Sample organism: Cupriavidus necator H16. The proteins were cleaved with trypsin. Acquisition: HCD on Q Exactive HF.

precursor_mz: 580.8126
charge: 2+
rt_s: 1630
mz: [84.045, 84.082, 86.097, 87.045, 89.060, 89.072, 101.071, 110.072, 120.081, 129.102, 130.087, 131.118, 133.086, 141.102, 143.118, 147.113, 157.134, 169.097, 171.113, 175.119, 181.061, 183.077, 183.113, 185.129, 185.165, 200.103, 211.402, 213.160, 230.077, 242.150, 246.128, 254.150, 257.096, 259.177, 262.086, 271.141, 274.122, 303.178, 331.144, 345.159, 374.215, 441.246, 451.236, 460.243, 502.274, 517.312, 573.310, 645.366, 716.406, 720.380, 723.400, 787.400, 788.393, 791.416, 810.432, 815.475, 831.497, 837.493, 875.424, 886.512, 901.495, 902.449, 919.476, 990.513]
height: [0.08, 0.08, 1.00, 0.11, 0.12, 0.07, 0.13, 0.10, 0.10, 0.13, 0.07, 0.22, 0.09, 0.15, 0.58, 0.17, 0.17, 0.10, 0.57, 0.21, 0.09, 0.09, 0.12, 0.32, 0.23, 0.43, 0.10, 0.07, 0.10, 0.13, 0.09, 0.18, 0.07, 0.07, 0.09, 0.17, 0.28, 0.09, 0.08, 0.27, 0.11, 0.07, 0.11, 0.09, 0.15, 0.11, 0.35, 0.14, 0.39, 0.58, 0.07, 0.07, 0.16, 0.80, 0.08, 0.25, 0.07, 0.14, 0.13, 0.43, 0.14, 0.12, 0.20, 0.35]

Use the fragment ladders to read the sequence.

The precursor has m/z 580.8126 and charge 2+, which gives a neutral mass of 1159.611 Da.

Take water plus a proton (19.018) as the start and read the y series from the C-terminus:
y1 175.119: +156.101 = R
y? 303.178: +128.059 = a gap consistent with Q, or A + G
y? 374.215: +71.037 = A
y? 502.274: +128.059 = Q
y? 573.310: +71.036 = A
y? 720.380: +147.070 = F
y? 791.416: +71.036 = A
y? 919.476: +128.060 = Q
y? 990.513: +71.037 = A
Last y ion to whole peptide (MH+): 170.10 = a gap consistent with A + V, or G + L/I

The b ladder begins at 1.007 (a proton) and is read from the N-terminus:
b2 171.113: +170.106 = a gap consistent with A + V, or G + L/I
b3 242.150: +71.037 = A
b5 441.246: +199.096 = a gap consistent with A + Q

The steps fix [gap 170.106]AQAFAQA[gap 128.059]R, where a mass stands for residues that they leave open.

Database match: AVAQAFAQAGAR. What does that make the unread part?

- AV: calculated 170.106, observed 170.106
- GA: calculated 128.059, observed 128.059
The whole peptide comes to 1159.610 Da, against 1159.611 measured.

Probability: 99%
Labelled peaks: 175.119: y1+ | 303.178: y3+ | 374.215: y4+ | 502.274: y5+ | 573.310: y6+ | 720.380: y7+ | 791.416: y8+ | 919.476: y9+ | 460.243: y9++ | 990.513: y10+ | 171.113: b2+ | 242.150: b3+ | 441.246: b5+ | 902.449: y9-NH3+ | 143.118: a2+ | 200.103: internal AGA | 271.141: internal AQA | 84.045: immonium Q-NH3 | 101.071: immonium Q | 120.081: immonium F